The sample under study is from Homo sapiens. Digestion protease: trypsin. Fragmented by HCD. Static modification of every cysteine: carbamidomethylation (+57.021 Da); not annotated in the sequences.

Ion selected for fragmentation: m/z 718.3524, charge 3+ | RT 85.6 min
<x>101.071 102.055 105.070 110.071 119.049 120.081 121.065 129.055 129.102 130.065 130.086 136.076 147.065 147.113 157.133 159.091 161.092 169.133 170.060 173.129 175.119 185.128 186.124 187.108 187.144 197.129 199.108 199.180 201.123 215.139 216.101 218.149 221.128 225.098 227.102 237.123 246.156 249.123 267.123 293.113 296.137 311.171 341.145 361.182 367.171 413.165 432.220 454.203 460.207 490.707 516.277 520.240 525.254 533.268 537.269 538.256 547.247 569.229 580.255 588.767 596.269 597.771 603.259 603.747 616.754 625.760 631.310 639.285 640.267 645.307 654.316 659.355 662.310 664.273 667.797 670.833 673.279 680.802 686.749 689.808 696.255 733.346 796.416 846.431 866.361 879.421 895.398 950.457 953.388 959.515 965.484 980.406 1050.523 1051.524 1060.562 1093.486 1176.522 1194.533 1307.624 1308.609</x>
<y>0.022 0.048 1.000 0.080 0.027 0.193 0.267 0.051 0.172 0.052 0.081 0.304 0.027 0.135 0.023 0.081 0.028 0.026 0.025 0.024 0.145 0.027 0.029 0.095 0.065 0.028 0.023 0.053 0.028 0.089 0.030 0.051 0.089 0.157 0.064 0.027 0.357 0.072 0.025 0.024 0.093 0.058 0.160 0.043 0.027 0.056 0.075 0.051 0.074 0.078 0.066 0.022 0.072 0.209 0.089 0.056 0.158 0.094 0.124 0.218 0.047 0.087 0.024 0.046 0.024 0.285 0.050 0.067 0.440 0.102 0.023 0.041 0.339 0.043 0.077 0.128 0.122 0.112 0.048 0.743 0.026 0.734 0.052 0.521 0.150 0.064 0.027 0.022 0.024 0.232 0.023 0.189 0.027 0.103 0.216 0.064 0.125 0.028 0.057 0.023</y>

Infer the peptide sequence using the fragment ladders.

The precursor at m/z 718.3524, charge 3+, has a neutral mass of 2152.035 Da.

y fragments, read from the C-terminus, starting with one water and one proton (19.018):
y1 175.119: +156.101 = R
y2 246.156: +71.037 = A
y3 361.182: +115.026 = D
y4 432.220: +71.038 = A
y5 533.268: +101.048 = T
y6 662.310: +129.042 = E
y7 733.346: +71.036 = A
y8 846.431: +113.085 = L/I
y9 959.515: +113.084 = L/I
y10 1060.562: +101.047 = T
Difference between MH+ and the last y ion: 1092.48 = unidentified residues

b series, reading in from the N-terminus, initial value a proton (1.007):
b2 225.098: +224.091 = maybe H + S; order not shown
b3 296.137: +71.039 = A
b4 367.171: +71.034 = A
b5 454.203: +87.032 = S
b6 569.229: +115.026 = D
b7 640.267: +71.038 = A
b9 866.361: +226.094 = maybe E + P; order not shown
b10 980.406: +114.045 = N
b11 1093.486: +113.080 = L/I
b12 1194.533: +101.047 = T
b13 1307.624: +113.091 = L/I

That gives <gap 224.091>AASDA<gap 226.094>NLTLLAETADAR; these steps do not settle the rest. I and L are not distinguished.

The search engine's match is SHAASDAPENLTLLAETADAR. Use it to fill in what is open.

224.091 Da is SH, whose residues add up to 224.091.
226.094 Da is PE, whose residues add up to 226.095.
Its calculated mass is 2152.040 Da, and the precursor gives 2152.035.

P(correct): 99%
Fragment matches: 175.119 -> y1, 246.156 -> y2, 361.182 -> y3, 432.220 -> y4, 533.268 -> y5, 662.310 -> y6, 733.346 -> y7, 846.431 -> y8, 959.515 -> y9, 1060.562 -> y10, 225.098 -> b2, 296.137 -> b3, 367.171 -> b4, 454.203 -> b5, 569.229 -> b6, 640.267 -> b7, 866.361 -> b9, 980.406 -> b10, 490.707 -> b10^2+, 1093.486 -> b11, 547.247 -> b11^2+, 1194.533 -> b12, 597.771 -> b12^2+, 1307.624 -> b13, 654.316 -> b13^2+, 1176.522 -> b12-18, 588.767 -> b12-18^2+, 645.307 -> b13-18^2+, 157.133 -> int(LA-28), 185.128 -> int(LA), 187.144 -> int(LT-28), 197.129 -> int(LT-18), 199.108 -> int(PE-28), 215.139 -> int(LT), 227.102 -> int(PE), 341.145 -> int(PEN), 413.165 -> int(DAPE), 102.055 -> imm E, 110.071 -> imm H